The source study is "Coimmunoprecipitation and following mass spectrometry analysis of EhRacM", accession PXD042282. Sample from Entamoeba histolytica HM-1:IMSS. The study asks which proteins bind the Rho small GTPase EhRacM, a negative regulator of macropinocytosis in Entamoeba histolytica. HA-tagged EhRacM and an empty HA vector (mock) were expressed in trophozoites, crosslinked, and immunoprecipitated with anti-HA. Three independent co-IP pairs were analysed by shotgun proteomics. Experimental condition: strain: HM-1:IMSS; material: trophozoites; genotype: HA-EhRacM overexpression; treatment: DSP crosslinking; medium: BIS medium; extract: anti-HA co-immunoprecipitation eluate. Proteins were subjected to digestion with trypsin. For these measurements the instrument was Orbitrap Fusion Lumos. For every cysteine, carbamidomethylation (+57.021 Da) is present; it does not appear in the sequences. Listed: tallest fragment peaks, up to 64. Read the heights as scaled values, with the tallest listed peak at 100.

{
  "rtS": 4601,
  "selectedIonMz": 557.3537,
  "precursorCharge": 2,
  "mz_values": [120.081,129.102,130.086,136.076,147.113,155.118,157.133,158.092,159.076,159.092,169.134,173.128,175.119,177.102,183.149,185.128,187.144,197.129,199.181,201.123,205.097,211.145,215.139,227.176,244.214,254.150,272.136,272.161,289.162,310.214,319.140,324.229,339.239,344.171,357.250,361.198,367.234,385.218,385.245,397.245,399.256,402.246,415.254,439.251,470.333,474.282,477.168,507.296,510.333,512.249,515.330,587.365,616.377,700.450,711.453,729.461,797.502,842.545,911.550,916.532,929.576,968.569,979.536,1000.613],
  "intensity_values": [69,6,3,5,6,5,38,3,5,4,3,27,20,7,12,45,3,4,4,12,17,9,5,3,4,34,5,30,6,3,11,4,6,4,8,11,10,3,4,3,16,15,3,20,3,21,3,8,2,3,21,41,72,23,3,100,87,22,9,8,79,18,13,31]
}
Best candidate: IASILTLINR
ID confidence: 0.99
Chemical formula: C50H92N14O14
Share of listed intensity explained: 57%
Bonds covered: 9 of 9
Order not fixed by the main ion series: none
Matched peaks:
175.119: y1
289.162: y2
402.246: y3
515.330: y4
616.377: y5
729.461: y6
842.545: y7
929.576: y8
1000.613: y9
185.128: b2
272.161: b3
385.245: b4
158.092: y1-17
272.136: y2-17
385.218: y3-17
711.453: y6-18
254.150: b3-18
367.234: b4-18
157.133: a2
357.250: a4
159.076: internal AS
173.128: internal SI-28
187.144: internal LT-28
197.129: internal LT-18
199.181: internal IL-28
201.123: internal SI
215.139: internal LT
227.176: internal IL
415.254: internal SILT
Probably co-isolated: FGNPLIIWR (2+, m/z 558.32): b2 205.097, b3 319.140, y2 361.198, y3 474.282, y4 587.365, y5 700.450, y6 797.502, y7 911.550, y8 968.569